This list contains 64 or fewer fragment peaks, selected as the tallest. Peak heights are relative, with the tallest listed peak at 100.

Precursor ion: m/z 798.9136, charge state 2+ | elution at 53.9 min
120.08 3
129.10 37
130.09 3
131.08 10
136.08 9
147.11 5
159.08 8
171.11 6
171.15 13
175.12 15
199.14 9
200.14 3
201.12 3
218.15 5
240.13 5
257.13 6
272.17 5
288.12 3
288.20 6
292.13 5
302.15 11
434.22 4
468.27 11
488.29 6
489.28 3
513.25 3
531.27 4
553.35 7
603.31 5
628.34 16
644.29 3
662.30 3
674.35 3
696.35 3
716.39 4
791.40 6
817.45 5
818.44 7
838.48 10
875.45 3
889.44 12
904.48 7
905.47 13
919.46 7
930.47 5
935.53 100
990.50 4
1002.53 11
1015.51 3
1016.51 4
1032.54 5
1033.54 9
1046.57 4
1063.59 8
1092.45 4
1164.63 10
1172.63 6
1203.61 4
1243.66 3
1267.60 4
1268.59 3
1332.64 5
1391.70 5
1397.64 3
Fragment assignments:
175.12  y1 +R
272.17  y2 +P
553.35  y5 +PAL
838.48  y8 +PST
935.53  y9 +P
468.27  y9²⁺
1063.59  y10 +Q
1164.63  y11 +T
171.11  b2 +VA
302.15  b3 +M
662.30  b6 +MTQ
1046.57  y10-NH3
644.29  b6-H2O
Ranking:
#1 VAMMTQPPSTPALPR | 0.99
Modified residues: none | Monoisotopic mass: 1595.8164 Da | Mass error: -2.3 ppm | Share of listed intensity explained: 37% | Cleavages seen: 9 of 14 | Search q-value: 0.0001 | Stretches of unproven order: V1-A2, P8-T10, P11-L13

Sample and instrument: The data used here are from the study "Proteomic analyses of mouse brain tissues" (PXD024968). The sample material stems from Mus musculus. Proteolytic enzyme: trypsin. Precursors were fragmented using HCD; instrument: Q Exactive HF.